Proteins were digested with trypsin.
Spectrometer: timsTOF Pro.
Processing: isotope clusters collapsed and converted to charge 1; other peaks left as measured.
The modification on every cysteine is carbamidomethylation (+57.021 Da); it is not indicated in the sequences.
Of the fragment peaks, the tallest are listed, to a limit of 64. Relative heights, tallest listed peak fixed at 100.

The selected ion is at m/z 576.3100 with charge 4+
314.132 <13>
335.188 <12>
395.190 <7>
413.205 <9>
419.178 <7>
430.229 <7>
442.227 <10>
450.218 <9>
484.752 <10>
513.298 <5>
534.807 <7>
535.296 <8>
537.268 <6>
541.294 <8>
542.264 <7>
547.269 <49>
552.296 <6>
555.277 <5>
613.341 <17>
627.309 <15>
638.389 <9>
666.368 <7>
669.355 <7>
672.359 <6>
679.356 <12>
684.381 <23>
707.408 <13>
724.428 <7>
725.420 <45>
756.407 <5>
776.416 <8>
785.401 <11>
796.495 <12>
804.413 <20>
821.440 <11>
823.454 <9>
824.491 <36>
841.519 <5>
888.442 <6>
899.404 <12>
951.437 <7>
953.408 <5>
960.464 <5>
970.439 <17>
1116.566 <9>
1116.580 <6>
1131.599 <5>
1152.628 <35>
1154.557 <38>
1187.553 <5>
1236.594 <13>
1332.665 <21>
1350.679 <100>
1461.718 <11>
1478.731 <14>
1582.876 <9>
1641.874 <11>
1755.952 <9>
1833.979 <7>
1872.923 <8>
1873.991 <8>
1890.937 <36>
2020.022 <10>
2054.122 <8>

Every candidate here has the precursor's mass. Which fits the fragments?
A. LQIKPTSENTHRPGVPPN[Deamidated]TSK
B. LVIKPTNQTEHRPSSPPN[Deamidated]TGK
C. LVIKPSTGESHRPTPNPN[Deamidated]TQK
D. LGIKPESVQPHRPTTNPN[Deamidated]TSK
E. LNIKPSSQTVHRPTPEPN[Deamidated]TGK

D fits best. Matched b and y fragment ions: 4 for A, 0 for B, 1 for C, 13 for D and 1 for E.

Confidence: 98%
Peak assignments:
335.188  y(3)+
413.205  internal-PESV
442.227  internal-KPES
450.218  y(4)+
547.269  y(5)+
627.309  y(11)++
638.389  b(6)+
707.408  b(7)-H2O+
725.420  b(7)+
796.495  a(8)+
824.491  b(8)+
888.442  y(16)-H2O++
960.464  y(9)+
1116.566  y(10)+
1236.594  y(11)-NH3+
1332.665  y(12)-H2O+
1350.679  y(12)+
1461.718  y(13)-NH3+
1478.731  y(13)+
1755.952  b(16)+
1872.923  y(17)-H2O+
1890.937  y(17)+